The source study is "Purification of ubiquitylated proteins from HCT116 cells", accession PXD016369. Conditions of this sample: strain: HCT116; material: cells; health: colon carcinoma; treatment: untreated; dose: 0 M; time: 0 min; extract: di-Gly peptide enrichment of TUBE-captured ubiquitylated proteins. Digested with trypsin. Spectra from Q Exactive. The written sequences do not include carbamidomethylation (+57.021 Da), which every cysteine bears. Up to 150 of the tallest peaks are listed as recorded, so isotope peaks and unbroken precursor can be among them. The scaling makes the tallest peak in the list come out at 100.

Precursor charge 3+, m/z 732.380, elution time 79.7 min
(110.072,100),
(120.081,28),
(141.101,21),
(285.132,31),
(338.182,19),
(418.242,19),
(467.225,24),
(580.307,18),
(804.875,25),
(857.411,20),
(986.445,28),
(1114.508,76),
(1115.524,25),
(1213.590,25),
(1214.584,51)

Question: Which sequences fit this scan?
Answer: K[GG]LLTQHFVQENYLEYR
Estimated confidence: 99%

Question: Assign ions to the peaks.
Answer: 110.072 is immonium H, 1114.508 is y8, 285.132 is internal HF, 986.445 is y7, 120.081 is immonium F, 1213.590 is y9, 804.875 is y12-NH3++, 467.225 is y3, 857.411 is y6, 418.242 is b6++, 338.182 is y2, 580.307 is y4

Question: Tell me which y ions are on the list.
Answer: y2, y3, y4, y6, y7, y8 and y9.